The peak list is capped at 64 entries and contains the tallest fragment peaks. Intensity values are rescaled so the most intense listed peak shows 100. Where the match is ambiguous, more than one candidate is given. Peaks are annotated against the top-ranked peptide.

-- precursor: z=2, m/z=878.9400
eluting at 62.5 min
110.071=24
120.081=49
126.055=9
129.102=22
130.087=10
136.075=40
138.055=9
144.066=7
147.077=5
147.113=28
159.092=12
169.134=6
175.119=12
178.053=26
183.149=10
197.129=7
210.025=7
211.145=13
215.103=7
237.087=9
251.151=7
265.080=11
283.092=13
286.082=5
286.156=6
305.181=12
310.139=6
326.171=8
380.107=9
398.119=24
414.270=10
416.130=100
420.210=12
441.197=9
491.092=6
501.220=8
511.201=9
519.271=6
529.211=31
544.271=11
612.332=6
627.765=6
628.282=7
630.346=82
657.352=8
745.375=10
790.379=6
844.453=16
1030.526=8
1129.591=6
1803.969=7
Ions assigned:
129.102  y1-H2O
130.087  y1-NH3
144.066  a1
147.113  y1
159.092  W immonium
183.149  int. PL-CO
211.145  int. PL
215.103  int. VD
283.092  b2-H2O
286.156  int. VW
305.181  y3
326.171  int. DPL
398.119  b3-H2O
416.130  b3
420.210  y4
441.197  int. DPLD
501.220  a4
511.201  b4-H2O
529.211  b4
612.332  y6-H2O
628.282  b5
630.346  y6
745.375  y7
844.453  y8
1030.526  y9
1129.591  y10
ID: [+42.0106]-EEDLVVWVDPLDGTK (99%)
Formula: C79H121N17O28
Calculated mass: 1755.8567 Da
Explained intensity: 61%
Species: Homo sapiens
Neutral mass: 1755.865 Da
Residues whose order the peaks leave open: E1-D3, P10-L11, G13-T14

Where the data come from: organism=Homo sapiens. The protein sample was treated with trypsin for digestion. Fragmentation technique: HCD.